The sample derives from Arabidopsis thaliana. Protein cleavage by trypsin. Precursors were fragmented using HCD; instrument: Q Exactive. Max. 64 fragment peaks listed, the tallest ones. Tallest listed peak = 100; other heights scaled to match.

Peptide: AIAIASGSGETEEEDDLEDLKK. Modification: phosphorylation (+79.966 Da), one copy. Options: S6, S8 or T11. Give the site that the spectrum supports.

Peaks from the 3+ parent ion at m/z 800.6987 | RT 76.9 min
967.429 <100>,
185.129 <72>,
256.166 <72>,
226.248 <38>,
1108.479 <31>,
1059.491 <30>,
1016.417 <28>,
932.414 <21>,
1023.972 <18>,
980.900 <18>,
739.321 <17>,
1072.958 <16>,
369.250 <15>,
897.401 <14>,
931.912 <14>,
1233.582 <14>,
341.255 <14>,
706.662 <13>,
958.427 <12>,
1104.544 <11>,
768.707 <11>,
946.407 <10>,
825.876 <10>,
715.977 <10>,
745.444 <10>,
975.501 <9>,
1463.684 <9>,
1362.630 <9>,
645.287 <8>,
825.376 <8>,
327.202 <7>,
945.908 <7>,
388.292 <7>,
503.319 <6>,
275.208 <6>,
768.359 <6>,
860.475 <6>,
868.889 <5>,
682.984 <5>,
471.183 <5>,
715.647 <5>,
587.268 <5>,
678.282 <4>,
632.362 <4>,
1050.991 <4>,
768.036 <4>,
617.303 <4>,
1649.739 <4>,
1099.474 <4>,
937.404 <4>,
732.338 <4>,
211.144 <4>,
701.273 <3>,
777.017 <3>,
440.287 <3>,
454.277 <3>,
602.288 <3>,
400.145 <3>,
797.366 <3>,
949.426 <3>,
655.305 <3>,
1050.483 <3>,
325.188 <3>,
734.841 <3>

AIAIAS[Phospho]GSGETEEEDDLEDLKK, modified at S6. Modification at S6 explains y15^2+ at 868.889 and y16^2+ at 897.401; modification at S8 does not. y14^2+ at 825.376, y16^2+ at 897.401 and y12 at 1463.684: consistent with S6, not with T11.

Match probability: 99%
Peak annotations: 275.208 = y2, 388.292 = y3, 503.319 = y4, 632.362 = y5, 745.444 = y6, 860.475 = y7, 975.501 = y8, 1104.544 = y9, 1233.582 = y10, 1362.630 = y11, 1463.684 = y12, 732.338 = y12^2+, 1649.739 = y14, 825.376 = y14^2+, 868.889 = y15^2+, 897.401 = y16^2+, 980.900 = y17^2+, 1016.417 = y18^2+, 1072.958 = y19^2+, 715.647 = y19^3+, 1108.479 = y20^2+, 739.321 = y20^3+, 777.017 = y21^3+, 185.129 = b2, 256.166 = b3, 369.250 = b4, 440.287 = b5, 937.404 = b10, 931.912 = y17-H3PO4^2+, 967.429 = y18-H3PO4^2+, 1023.972 = y19-H3PO4^2+, 1059.491 = y20-H3PO4^2+, 1099.474 = y20-H2O^2+, 341.255 = a4, 768.036 = precursor-H3PO4^3+, 715.977 = y19^3+ isotope, 825.876 = y14^2+ isotope, 932.414 = y17-H3PO4^2+ isotope